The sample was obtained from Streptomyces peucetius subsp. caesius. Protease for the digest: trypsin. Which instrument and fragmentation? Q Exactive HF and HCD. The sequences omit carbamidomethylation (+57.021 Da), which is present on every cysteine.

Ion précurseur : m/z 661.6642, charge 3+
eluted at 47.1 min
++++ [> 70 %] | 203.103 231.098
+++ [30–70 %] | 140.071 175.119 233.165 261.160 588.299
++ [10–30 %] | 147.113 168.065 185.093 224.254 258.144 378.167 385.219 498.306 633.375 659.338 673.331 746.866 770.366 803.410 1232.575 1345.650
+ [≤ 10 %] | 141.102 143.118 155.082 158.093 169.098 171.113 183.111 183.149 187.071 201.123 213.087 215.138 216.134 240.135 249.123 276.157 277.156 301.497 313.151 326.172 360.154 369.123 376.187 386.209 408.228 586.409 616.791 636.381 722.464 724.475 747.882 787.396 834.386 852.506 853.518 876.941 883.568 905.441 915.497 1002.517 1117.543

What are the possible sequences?
TEFLFLDDSKQAPSQEK
Confidence in the match: 99%

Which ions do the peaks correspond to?
141.10 -> internal AP-CO, 147.11 -> y1, 169.10 -> internal AP, 185.09 -> internal PS, 203.10 -> a2, 213.09 -> b2-H2O, 216.13 -> internal SK, 231.10 -> b2, 233.17 -> internal FL-CO, 258.14 -> y2-H2O, 261.16 -> internal FL, 276.16 -> y2, 313.15 -> internal PSQ, 360.15 -> b3-H2O, 376.19 -> internal FLD, 378.17 -> b3, 386.21 -> y3-H2O, 408.23 -> internal FLF, 588.30 -> y5, 616.79 -> y11^2, 659.34 -> y6, 673.33 -> y12^2, 746.87 -> b13^2, 770.37 -> y7-NH3, 787.40 -> y7, 803.41 -> y14^2, 876.94 -> y15^2, 915.50 -> y8, 1002.52 -> y9, 1117.54 -> y10, 1232.58 -> y11, 1345.65 -> y12

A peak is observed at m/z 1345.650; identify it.
That peak, m/z 1345.650, is y12: the last 12 residues (LDDSKQAPSQEK), charge 1+.